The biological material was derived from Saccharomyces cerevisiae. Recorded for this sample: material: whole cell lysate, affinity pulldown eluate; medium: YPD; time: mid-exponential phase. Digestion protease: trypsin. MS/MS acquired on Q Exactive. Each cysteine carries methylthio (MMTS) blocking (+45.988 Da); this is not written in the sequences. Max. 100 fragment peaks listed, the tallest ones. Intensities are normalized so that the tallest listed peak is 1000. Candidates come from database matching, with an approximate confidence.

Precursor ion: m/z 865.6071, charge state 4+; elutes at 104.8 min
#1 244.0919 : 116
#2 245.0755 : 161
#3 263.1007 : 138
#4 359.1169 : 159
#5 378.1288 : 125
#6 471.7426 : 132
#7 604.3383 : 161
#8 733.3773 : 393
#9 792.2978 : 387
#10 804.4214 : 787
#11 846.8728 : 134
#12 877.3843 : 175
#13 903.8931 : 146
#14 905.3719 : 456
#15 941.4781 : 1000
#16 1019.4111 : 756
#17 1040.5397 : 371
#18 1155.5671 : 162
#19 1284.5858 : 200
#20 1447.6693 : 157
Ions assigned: y5+ (604.34), y6+ +E (733.38), y7+ +A (804.42), y8+ +H (941.48), y9+ +V (1040.54), y10+ +D (1155.57), y11+ +E (1284.59), y12+ +Y (1447.67), b7+ (792.30), b8+ +L (905.37), b9+ +N (1019.41), a8+ (877.38), internal EN (244.09), internal DE (245.08), internal FD (263.10), internal NED (359.12), internal FDD (378.13)
Proposed sequence: AM[Oxidation]GDHTYLNFDDEENEDYEDVHAENTTLR (90%)
Modifications: oxidation on M2; Theoretical neutral mass: 3458.4117 Da; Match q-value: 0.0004; Source protein: Phospholipid-transporting ATPase accessory subunit CDC50 (CDC50, P25656); Location: 360-388; Protein's organism: Saccharomyces cerevisiae; Residues the ladder does not order: A1-Y7, F10-D17, N25-R29